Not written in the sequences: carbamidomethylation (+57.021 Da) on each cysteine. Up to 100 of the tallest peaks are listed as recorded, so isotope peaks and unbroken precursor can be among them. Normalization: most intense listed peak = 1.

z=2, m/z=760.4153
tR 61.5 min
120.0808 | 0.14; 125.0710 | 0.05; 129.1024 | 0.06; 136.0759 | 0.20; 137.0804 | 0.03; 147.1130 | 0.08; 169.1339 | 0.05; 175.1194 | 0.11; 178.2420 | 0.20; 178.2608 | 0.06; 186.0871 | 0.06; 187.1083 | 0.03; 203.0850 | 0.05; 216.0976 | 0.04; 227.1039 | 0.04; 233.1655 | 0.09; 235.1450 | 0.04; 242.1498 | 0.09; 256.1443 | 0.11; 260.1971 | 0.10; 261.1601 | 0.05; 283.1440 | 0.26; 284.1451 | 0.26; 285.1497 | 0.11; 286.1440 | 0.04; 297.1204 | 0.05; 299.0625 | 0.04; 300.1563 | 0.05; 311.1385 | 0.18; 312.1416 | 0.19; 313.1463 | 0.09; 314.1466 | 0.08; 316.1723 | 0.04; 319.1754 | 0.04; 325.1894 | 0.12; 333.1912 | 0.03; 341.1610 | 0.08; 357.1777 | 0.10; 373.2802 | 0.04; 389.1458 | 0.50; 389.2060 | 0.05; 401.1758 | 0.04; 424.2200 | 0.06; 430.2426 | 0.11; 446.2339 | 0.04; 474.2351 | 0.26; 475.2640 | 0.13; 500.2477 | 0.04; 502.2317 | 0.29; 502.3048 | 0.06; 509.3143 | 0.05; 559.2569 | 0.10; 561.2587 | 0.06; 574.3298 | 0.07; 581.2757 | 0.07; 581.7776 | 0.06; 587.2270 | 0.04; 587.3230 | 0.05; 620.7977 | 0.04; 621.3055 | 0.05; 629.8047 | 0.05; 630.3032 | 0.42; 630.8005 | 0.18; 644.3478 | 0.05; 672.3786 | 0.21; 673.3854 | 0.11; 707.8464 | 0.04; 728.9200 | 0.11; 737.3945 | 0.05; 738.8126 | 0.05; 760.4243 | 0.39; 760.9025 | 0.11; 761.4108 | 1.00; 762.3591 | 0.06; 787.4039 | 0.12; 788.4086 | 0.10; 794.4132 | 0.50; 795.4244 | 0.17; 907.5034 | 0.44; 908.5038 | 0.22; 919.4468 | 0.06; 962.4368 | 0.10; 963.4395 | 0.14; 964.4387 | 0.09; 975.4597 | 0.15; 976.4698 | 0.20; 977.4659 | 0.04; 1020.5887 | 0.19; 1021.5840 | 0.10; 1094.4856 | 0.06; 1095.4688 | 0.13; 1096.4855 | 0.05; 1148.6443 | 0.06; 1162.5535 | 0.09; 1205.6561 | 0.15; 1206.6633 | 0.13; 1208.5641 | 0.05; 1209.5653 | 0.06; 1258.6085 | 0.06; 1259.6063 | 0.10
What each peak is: y8 = 794.4132 | y9 = 907.5034 | y9 iso1 = 908.5038 | immonium Y = 136.0759 | y10 = 1020.5887 | y12 = 1205.6561 | y5 = 475.2640 | y12 iso1 = 1206.6633 | y1 = 175.1194 | y10 iso1 = 1021.5840 | internal-QGQ = 314.1466 | y6 = 574.3298 | y11 = 1148.6443 | y7 = 737.3945 | y3 = 319.1754 | internal-SQGQ = 401.1758 | b5 = 500.2477 | b2 = 187.1083 | immonium Y iso1 = 137.0804
Proposed peptide: VSQGQIIGYVGVSGR
ID confidence: 99%
Mods: none
Calculated monoisotopic mass: 1518.8154 Da
Precursor error: +0.4 ppm
Explained intensity: 22%
Bond coverage: 11 of 14
Order not shown by the fragments: V1-S2, G11-V12, S13-G14

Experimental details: Taxonomy: Moorella thermoacetica ATCC 39073. Recorded for this sample: strain: ATCC 39073. Enzyme used for proteolysis: trypsin. The spectra come from Orbitrap Fusion Lumos, and fragmentation was by HCD.